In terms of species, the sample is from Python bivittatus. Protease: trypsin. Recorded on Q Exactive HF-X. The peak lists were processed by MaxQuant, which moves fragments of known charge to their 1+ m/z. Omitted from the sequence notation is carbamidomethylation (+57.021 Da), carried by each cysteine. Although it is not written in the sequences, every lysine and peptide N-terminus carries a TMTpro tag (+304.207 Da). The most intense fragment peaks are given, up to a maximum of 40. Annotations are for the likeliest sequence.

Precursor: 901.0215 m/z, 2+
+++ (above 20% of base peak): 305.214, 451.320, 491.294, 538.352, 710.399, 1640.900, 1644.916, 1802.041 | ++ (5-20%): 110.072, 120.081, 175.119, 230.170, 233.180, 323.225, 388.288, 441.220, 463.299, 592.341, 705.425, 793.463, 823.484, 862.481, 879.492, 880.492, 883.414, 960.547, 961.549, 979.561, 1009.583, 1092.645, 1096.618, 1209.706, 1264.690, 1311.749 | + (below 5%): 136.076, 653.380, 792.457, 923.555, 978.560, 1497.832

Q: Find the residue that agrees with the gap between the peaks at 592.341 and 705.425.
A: Here the gap is 113.084, a match for leucine or isoleucine (L/I) with its residue mass of 113.084.

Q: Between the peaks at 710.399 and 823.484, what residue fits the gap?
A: The gap amounts to 113.085; the matching residue is leucine or isoleucine (L/I) at residue mass 113.084.

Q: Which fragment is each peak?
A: 451.32 is y1 +K | 538.35 is y2 +S | 653.38 is y3 +D | 710.40 is y4 +G | 823.48 is y5 +L | 1009.58 is y7 +SV | 1096.62 is y8 +S | 1209.71 is y9 +L | 491.29 is b1 +W | 592.34 is b2 +T | 705.43 is b3 +L | 792.46 is b4 +S | 879.49 is b5 +S | 978.56 is b6 +V | 960.55 is b6-18 | 463.30 is a1 | 305.21 is cleaved tag

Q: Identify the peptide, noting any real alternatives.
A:
#1 WTLSSVLGDSK (prob. 0.99)

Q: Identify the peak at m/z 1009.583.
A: m/z 1009.583 = y7; the last 7 residues (SVLGDSK), charge 1+.

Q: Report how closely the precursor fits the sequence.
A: Since the calculated m/z is 901.0212, the error works out to +0.3 ppm.

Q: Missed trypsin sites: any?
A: There are none.